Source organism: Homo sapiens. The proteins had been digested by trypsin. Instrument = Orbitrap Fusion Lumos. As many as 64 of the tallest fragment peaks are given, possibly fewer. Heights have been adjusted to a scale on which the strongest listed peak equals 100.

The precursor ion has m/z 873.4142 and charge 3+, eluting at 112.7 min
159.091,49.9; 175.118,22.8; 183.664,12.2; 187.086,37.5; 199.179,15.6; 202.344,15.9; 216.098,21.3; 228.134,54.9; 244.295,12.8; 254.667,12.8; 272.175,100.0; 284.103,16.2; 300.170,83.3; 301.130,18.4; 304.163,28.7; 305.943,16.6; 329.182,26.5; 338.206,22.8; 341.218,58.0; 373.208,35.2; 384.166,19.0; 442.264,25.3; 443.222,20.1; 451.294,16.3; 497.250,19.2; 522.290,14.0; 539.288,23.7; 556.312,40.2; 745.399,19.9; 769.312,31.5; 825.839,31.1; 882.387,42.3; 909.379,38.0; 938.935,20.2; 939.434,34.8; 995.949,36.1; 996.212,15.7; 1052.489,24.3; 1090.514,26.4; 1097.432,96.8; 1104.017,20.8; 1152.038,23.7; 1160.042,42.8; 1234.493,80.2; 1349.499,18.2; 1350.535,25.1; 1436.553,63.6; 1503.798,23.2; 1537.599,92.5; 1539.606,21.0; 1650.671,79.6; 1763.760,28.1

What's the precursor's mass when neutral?
It comes to 2617.221 Da, via (m/z − 1.00728) × 3.

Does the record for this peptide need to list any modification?
Yes. On the peptide: carbamidomethylation on C18.

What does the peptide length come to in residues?
Peptide length = 22 residues.

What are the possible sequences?
LWNTLNLIITSDHGMTQC[Carbamidomethyl]SEER [secure]

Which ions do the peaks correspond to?
y1 at 175.118, y2 at 304.163, y7 at 909.379, y9 at 1097.432, y10 at 1234.493, y11 at 1349.499, y12 at 1436.553, y13 at 1537.599, y13^2+ at 769.312, y14 at 1650.671, y14^2+ at 825.839, y15 at 1763.760, y15^2+ at 882.387, y16^2+ at 938.935, y17^2+ at 995.949, y18^2+ at 1052.489, y20^2+ at 1160.042, b2 at 300.170, b4-H2O at 497.250, b13-H2O at 1503.798, a2 at 272.175, internal-NT at 216.098, internal-LN at 228.134, internal-WN at 301.130, internal-NTL at 329.182, internal-LNL at 341.218, internal-TLNL at 442.264, internal-NTLN at 443.222, imm W at 159.091, y16^2+ isotope at 939.434

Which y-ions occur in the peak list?
y1, y2, y7, y9, y10, y11, y12, y13, y14, y15, y16, y17, y18 and y20.

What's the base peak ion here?
The ion a2 gives the peak at m/z 272.175; it corresponds to the first 2 residues (LW), charge 1+, minus CO.

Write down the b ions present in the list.
b2.